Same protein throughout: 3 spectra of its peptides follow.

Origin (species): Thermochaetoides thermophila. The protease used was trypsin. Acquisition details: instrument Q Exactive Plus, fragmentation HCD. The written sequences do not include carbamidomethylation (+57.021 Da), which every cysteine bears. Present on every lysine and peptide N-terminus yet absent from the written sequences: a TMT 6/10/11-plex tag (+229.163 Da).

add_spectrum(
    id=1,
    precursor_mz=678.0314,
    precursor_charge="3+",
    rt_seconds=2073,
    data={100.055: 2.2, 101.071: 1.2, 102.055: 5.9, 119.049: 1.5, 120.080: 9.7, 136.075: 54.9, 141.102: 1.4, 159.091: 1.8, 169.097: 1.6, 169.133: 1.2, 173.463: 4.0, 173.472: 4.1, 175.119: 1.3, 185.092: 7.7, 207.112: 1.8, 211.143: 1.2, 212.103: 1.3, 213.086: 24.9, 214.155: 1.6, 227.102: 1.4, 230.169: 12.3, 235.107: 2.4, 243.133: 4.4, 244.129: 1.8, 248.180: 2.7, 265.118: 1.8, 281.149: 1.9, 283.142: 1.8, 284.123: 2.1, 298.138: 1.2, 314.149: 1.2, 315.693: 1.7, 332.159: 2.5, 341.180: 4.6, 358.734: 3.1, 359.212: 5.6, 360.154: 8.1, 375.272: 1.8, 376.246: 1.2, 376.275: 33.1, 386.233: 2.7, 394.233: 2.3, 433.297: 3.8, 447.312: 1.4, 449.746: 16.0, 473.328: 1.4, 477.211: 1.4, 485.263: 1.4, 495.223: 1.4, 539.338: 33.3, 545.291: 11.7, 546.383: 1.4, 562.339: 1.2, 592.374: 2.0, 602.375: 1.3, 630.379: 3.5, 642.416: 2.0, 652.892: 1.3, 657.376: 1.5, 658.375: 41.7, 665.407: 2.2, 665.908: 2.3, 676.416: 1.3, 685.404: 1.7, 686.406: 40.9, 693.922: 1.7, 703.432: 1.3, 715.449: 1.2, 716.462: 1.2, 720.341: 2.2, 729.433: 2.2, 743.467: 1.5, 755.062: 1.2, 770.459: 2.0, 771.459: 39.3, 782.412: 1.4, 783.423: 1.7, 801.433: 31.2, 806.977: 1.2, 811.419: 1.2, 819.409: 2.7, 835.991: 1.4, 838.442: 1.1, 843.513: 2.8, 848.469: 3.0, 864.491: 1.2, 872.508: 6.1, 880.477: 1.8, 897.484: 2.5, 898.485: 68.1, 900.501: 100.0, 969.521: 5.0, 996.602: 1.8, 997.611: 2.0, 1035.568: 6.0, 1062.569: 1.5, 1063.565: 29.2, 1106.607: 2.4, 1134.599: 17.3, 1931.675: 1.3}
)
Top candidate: EWLLEYAPDFYK, almost certain
Marked peaks: 376.28 y1, 539.34 y2, 686.41 y3, 801.43 y4, 898.49 y5, 449.75 y5^2, 969.52 y6, 485.26 y6^2, 359.21 b1, 545.29 b2, 658.38 b3, 771.46 b4, 900.50 b5, 1063.57 b6, 1134.60 b7, 783.42 y4-H2O, 880.48 y5-H2O, 630.38 a3, 743.47 a4, 872.51 a5, 1035.57 a6, 1106.61 a7, 141.10 int AP-CO, 169.10 int AP, 185.09 int PD-CO, 207.11 int YA-CO, 213.09 int PD, 235.11 int YA, 243.13 int LE, 284.12 int APD, 332.16 int YAP, 360.15 int PDF, 102.06 immonium E, 120.08 immonium F, 136.08 immonium Y, 159.09 immonium W, 230.17 intact tag

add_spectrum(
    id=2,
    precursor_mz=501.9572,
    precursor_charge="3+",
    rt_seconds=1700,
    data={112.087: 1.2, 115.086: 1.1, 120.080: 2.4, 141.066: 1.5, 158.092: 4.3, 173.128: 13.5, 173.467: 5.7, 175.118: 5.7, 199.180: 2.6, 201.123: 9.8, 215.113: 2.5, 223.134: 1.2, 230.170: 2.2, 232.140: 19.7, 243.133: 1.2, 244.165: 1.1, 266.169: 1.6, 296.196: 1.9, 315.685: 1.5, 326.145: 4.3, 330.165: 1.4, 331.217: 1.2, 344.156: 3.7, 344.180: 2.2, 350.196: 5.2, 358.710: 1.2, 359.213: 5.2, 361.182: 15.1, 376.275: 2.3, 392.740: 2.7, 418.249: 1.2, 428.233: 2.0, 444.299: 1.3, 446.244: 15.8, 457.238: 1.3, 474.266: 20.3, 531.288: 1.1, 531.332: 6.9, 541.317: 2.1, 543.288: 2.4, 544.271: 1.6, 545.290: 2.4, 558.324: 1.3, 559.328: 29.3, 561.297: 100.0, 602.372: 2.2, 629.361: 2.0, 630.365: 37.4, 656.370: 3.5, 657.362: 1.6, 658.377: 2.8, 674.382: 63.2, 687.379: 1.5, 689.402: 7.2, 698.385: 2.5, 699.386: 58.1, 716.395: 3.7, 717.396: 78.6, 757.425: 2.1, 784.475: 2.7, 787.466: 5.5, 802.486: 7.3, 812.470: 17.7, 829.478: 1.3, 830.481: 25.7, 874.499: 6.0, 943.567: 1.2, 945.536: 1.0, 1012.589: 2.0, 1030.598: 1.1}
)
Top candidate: ESIASIISIEGR, almost certain
Marked peaks: 175.12 y1, 232.14 y2, 361.18 y3, 474.27 y4, 561.30 y5, 674.38 y6, 787.47 y7, 874.50 y8, 945.54 y9, 359.21 b1, 446.24 b2, 559.33 b3, 630.37 b4, 717.40 b5, 830.48 b6, 943.57 b7, 1030.60 b8, 158.09 y1-NH3, 215.11 y2-NH3, 344.16 y3-NH3, 457.24 y4-NH3, 543.29 y5-H2O, 544.27 y5-NH3, 656.37 y6-H2O, 657.36 y6-NH3, 428.23 b2-H2O, 541.32 b3-H2O, 699.39 b5-H2O, 812.47 b6-H2O, 1012.59 b8-H2O, 331.22 a1, 418.25 a2, 531.33 a3, 602.37 a4, 689.40 a5, 802.49 a6, 173.13 int SI-CO, 201.12 int SI, 243.13 int IE, 330.17 int SIE, 112.09 immonium R-NH3, 230.17 intact tag

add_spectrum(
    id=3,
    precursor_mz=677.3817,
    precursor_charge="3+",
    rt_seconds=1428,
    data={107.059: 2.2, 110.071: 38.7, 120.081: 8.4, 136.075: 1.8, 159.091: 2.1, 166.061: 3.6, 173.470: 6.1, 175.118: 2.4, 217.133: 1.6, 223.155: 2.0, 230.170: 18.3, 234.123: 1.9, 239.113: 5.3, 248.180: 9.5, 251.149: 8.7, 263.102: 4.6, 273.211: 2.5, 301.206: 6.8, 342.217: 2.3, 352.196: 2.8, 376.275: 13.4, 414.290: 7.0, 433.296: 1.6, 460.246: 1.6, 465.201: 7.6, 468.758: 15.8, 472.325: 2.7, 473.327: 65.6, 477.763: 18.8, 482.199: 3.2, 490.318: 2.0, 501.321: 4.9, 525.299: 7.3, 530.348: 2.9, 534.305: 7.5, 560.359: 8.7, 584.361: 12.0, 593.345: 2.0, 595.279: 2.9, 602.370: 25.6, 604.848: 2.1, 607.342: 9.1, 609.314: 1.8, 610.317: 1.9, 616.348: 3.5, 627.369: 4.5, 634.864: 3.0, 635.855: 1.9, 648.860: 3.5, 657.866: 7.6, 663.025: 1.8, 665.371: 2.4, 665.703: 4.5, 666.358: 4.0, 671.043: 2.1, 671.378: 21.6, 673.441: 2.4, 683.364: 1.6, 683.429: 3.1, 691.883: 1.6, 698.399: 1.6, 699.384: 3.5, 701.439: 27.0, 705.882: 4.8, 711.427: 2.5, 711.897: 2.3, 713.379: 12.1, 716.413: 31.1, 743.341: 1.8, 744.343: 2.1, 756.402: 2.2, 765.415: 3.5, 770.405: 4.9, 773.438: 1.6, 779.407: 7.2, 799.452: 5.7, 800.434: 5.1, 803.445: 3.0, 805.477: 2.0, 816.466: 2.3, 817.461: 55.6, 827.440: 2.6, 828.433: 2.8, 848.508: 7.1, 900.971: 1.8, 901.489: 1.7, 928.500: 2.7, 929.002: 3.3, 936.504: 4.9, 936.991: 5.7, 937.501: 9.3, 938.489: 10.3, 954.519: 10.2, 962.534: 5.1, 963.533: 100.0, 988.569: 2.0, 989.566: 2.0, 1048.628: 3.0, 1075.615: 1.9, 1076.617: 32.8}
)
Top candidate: AISTVFDIHTNEPK, almost certain
Marked peaks: 376.28 y1, 473.33 y2, 716.41 y4, 817.46 y5, 954.52 y6, 477.76 y6^2, 534.31 y7^2, 765.42 y11^2, 301.21 b1, 414.29 b2, 501.32 b3, 602.37 b4, 701.44 b5, 848.51 b6, 963.53 b7, 1076.62 b8, 607.34 b9^2, 657.87 b10^2, 779.41 b12^2, 698.40 y4-H2O, 699.38 y4-NH3, 799.45 y5-H2O, 800.43 y5-NH3, 936.50 y6-H2O, 937.50 y6-NH3, 468.76 y6-H2O^2, 525.30 y7-H2O^2, 756.40 y11-H2O^2, 584.36 b4-H2O, 683.43 b5-H2O, 648.86 b10-H2O^2, 705.88 b11-H2O^2, 770.41 b12-H2O^2, 273.21 a1, 673.44 a5, 1048.63 a8, 671.38 prec-H2O^3, 223.16 int IH-CO, 239.11 int HT, 251.15 int IH, 263.10 int FD, 352.20 int IHT, 482.20 int HTNE, 110.07 immonium H, 120.08 immonium F, 230.17 intact tag

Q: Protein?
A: RNA helicase (CTHT_0002590, G0RZD6, Chaetomium thermophilum).

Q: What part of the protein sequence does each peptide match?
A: ESIASIISIEGR (204-215), AISTVFDIHTNEPK (235-248), EWLLEYAPDFYK (659-670).

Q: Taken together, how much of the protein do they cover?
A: Residues covered: 38; residues in the protein: 672; coverage: 6%.